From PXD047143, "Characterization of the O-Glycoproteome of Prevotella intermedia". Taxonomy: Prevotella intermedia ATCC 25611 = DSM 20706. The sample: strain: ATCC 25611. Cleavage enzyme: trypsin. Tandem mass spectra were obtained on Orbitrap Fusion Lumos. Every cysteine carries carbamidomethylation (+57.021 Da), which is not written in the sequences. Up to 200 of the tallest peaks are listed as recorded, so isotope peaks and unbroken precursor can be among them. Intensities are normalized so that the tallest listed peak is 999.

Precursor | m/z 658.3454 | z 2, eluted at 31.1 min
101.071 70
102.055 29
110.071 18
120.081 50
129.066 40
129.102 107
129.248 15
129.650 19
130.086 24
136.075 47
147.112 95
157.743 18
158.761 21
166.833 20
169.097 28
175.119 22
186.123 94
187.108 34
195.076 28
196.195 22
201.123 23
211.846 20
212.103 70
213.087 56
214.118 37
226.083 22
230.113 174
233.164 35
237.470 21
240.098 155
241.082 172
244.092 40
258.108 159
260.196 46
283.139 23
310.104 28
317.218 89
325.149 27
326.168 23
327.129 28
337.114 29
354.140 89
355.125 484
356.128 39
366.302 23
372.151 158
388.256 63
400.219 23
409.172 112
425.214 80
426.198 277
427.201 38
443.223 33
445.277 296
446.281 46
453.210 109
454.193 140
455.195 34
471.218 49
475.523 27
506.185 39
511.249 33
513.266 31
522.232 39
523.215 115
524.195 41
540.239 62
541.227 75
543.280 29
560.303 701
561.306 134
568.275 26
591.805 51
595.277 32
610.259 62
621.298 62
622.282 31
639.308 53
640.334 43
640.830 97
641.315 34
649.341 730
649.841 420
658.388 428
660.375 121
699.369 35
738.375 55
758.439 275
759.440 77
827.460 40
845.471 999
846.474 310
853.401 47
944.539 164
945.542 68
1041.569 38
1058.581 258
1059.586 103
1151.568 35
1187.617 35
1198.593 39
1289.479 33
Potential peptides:
1) QENVSVVN[Deamidated]GAGLK (confident)
PTMs: deamidation on N8 | Formula: C55H94N16O21 | Explained intensity: 74% | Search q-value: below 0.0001 | Protein match: Cell division protein (CTM62_01420, A0A2D3L8I5) | Taxon: Prevotella intermedia | Order taken from the database: none
Peaks accounted for: 147.112 y1 | 260.196 y2 | 317.218 y3 | 388.256 y4 | 445.277 y5 | 560.303 y6 | 758.439 y8 | 845.471 y9 | 944.539 y10 | 1058.581 y11 | 1187.617 y12 | 258.108 b2 | 372.151 b3 | 471.218 b4 | 129.102 y1-H2O | 130.086 y1-NH3 | 543.280 y6-NH3 | 827.460 y9-H2O | 240.098 b2-H2O | 241.082 b2-NH3 | 354.140 b3-H2O | 355.125 b3-NH3 | 453.210 b4-H2O | 454.193 b4-NH3 | 540.239 b5-H2O | 541.227 b5-NH3 | 639.308 b6-H2O | 738.375 b7-H2O | 853.401 b8-H2O | 1151.568 b12-H2O | 101.071 a1 | 230.113 a2 | 443.223 a4 | 649.341 parent-H2O++ | 129.066 int GA | 169.097 int VS-H2O | 186.123 int NV-CO | 187.108 int VS | 214.118 int NV | 226.083 int EN-H2O | 244.092 int EN | 400.219 int NVSV | 102.055 imm E | 356.128 b3-NH3 isotope | 446.281 y5 isotope | 455.195 b4-NH3 isotope | 561.306 y6 isotope | 649.841 parent-H2O++ isotope | 759.440 y8 isotope | 846.474 y9 isotope | 945.542 y10 isotope | 1059.586 y11 isotope